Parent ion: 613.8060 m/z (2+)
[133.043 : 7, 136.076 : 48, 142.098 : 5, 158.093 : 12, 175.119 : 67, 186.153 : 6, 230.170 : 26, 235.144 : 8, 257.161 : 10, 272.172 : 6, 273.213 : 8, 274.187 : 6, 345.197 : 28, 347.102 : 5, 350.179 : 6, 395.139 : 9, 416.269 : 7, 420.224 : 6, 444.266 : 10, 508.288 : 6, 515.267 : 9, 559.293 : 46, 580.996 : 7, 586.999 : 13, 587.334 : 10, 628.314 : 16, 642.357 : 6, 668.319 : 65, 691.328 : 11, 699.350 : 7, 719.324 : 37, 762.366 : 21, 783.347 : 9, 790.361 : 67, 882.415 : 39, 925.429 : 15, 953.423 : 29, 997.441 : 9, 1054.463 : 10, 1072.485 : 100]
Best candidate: [TMT6plex]-DVDC[Carbamidomethyl]AYVR
Estimated confidence: 99%
Other contenders: none close
Modified residues: a TMT 6/10/11-plex tag on the N-terminus and carbamidomethylation on C4
Formula: C49[13C]4H84N13[15N]O17S
Calculated mass: 1225.5964 Da
Mass error: +0.8 ppm
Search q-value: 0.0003
Observed mass: 1225.597 Da
Peaks accounted for:
m/z 133.043: immonium C(cam)
m/z 136.076: immonium Y
m/z 158.093: y1-17
m/z 175.119: y1
m/z 230.170: tag ion
m/z 257.161: y2-17
m/z 274.187: y2
m/z 345.197: b1
m/z 347.102: DC[Carbamidomethyl]A internal
m/z 395.139: C[Carbamidomethyl]AY internal
m/z 416.269: a2
m/z 420.224: y3-17
m/z 444.266: b2
m/z 508.288: y4
m/z 559.293: b3
m/z 668.319: y5
m/z 691.328: a4
m/z 719.324: b4
m/z 762.366: a5
m/z 783.347: y6
m/z 790.361: b5
m/z 882.415: y7
m/z 925.429: a6
m/z 953.423: b6

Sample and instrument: In terms of species, the sample is from Homo sapiens. Sample conditions: material: secretome (cell culture supernatant). The digest was prepared with trypsin. Instrument of acquisition: Q Exactive.